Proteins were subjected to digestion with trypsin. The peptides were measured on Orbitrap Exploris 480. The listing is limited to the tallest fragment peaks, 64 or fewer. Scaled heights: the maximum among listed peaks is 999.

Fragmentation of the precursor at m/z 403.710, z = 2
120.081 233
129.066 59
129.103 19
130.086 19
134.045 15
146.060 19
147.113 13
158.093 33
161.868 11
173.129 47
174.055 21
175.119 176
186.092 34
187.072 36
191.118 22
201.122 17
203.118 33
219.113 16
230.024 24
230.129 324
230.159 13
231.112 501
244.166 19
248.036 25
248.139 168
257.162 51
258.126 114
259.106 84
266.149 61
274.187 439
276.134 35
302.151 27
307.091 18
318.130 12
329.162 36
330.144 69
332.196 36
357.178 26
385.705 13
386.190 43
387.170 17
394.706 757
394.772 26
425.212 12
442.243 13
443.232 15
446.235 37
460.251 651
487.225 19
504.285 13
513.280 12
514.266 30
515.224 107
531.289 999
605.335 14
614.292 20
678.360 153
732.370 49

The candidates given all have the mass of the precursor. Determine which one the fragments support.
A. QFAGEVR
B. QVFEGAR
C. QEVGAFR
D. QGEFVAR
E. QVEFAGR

Selected: A, QFAGEVR. Tally of matched b and y ions: 7 for A, 2 for B, 3 for C, 2 for D and 3 for E.

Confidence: almost certain
Ions assigned:
mz,ion
120.081,imm F
129.066,internal AG
158.093,y1-17
175.119,y1
187.072,internal GE
191.118,internal FA-28
219.113,internal FA
248.139,a2
257.162,y2-17
258.126,b2-18
259.106,b2-17
266.149,y5(2+)
274.187,y2
276.134,b2
329.162,b3-18
330.144,b3-17
357.178,internal AGEV
387.170,b4-17
394.706,parent-18(2+)
442.243,y4-18
460.251,y4
513.280,y5-18
514.266,y5-17
515.224,b5-18
531.289,y5
614.292,b6-18
678.360,y6